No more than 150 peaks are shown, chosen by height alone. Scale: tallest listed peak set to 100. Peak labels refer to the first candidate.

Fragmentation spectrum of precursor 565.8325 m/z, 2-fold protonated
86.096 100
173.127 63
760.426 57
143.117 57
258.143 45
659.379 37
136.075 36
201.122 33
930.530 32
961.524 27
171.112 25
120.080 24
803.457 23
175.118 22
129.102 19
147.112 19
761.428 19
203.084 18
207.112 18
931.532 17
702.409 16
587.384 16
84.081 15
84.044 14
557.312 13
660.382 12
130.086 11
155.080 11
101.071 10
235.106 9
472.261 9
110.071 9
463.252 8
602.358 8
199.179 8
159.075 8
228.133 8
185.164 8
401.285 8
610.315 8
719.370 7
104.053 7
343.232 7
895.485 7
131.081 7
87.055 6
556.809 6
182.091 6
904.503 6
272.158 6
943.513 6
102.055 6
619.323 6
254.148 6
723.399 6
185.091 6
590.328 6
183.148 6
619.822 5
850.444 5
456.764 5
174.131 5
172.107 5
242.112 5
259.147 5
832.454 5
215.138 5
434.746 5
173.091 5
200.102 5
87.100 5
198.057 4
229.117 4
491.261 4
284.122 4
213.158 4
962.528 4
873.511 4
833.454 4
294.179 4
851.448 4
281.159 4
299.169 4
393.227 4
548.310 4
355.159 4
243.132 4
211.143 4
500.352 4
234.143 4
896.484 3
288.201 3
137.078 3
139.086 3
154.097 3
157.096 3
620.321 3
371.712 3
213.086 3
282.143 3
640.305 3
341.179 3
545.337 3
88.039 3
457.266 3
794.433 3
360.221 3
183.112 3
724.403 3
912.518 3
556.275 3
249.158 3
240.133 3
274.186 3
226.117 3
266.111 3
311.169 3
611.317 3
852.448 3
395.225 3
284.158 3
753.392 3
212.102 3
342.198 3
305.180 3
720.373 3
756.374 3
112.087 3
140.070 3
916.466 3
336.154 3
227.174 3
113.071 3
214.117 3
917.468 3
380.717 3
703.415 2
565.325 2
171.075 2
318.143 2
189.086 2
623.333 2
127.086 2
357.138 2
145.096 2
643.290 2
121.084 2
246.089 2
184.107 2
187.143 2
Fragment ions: Imm-L/I = 86.10, a2 = 173.13, y8 = 760.43, b3 = 258.14, y7 = 659.38, b2 = 201.12, y10 = 930.53, y1 = 175.12, y8 M+1 = 761.43, y10 M+1 = 931.53, precursor-NH3^2+ = 557.31, y7 M+1 = 660.38, y6 = 602.36, GLT internal = 272.16, GLT-H2O internal = 254.15, y10-H2O^2+ = 456.76, a2 M+1 = 174.13, b3 M+1 = 259.15, Imm-L/I M+1 = 87.10, y9 = 873.51, y8-H2O^2+ = 371.71, y5 = 545.34, y10-H2O^2+ M+1 = 457.27, b2-H2O = 183.11, y10-H2O = 912.52, b3-H2O = 240.13, y2 = 274.19, Imm-R-NH3 = 112.09, y8^2+ = 380.72
What it could be:
  SLGLTGGSAIVR (99%)
Elemental formula: C48H87N15O16
Error: +4.4 ppm
Backbone bonds with an ion: 8 of 11
Protein match: ASPSCR1 tether for SLC2A4, UBX domain containing (aspscr1, A0A671TLF3)
Location: 154-165
Protein's organism: Sparus aurata
Order not fixed by the main ion series: S1-L2, S8-I10
Further peaks fit a co-eluting peptide: YATALFSAASK [z=2] - y1 = 147.11, y2 = 234.14, b2 = 235.11, y3 = 305.18, b3 = 336.15, y6 = 610.32, y7 = 723.40, y8 = 794.43, y9 = 895.49

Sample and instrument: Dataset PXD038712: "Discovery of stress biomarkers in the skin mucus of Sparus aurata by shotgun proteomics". The sample analysed here came from Sparus aurata. Conditions of this sample: material: skin mucus; treatment: hypoxia. Protease: trypsin. For these measurements the instrument was Q Exactive.